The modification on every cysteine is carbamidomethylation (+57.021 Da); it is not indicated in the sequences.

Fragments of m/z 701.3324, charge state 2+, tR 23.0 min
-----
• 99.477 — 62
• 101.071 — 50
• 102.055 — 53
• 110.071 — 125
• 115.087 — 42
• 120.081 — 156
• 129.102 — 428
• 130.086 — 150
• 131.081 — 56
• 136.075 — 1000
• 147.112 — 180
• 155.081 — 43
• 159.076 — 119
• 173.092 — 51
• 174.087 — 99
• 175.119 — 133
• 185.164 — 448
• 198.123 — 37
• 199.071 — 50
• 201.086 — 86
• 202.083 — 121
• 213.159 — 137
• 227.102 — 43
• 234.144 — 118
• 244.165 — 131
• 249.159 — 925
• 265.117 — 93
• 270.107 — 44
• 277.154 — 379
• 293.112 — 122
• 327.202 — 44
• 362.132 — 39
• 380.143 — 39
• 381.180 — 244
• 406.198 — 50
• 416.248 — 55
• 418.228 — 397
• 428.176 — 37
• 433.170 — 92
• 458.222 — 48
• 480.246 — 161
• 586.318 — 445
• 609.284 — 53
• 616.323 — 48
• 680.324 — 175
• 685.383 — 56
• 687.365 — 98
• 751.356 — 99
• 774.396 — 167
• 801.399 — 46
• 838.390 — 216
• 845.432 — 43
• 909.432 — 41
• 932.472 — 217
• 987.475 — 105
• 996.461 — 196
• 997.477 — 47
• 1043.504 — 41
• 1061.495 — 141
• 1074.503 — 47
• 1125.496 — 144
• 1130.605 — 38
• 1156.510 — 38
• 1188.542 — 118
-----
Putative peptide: IYESASAAEVM[Oxidation]SK
Probability correct: 0.99
Error: +0.6 ppm; Share of listed intensity explained: 60%; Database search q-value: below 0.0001; Organism: Phaeodactylum tricornutum; Precursor neutral mass: 1400.650 Da; Order not fixed by the main ion series: I1-Y2
Peak identities:
102.055  imm E
129.102  y1-H2O
130.086  y1-NH3
131.081  SA-CO internal
136.075  imm Y
147.112  y1
159.076  SA internal
173.092  AE-CO internal
201.086  AE internal
234.144  y2
249.159  a2
265.117  YE-CO internal
277.154  b2
293.112  YE internal
362.132  YES-H2O internal
380.143  YES internal
381.180  y3
406.198  b3
416.248  y4-CH4SO
480.246  y4
609.284  y5
616.323  y6-CH4SO
680.324  y6
687.365  y7-CH4SO
751.356  y7
774.396  y8-CH4SO
838.390  y8
845.432  y9-CH4SO
909.432  y9
996.461  y10
1125.496  y11
Probably mixed in: LVNSGEDVPAPSSK (2+), giving b2 213.159, b3 327.202, y4 418.228, y6 586.318, y7 685.383

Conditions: The sample originates from Phaeodactylum tricornutum. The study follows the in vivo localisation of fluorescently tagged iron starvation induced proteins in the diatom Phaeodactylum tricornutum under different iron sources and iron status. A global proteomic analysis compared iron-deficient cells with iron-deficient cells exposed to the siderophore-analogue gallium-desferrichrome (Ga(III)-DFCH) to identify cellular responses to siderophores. Conditions of this sample: material: cells. Proteins were digested with trypsin. Spectrometer: Q Exactive Plus.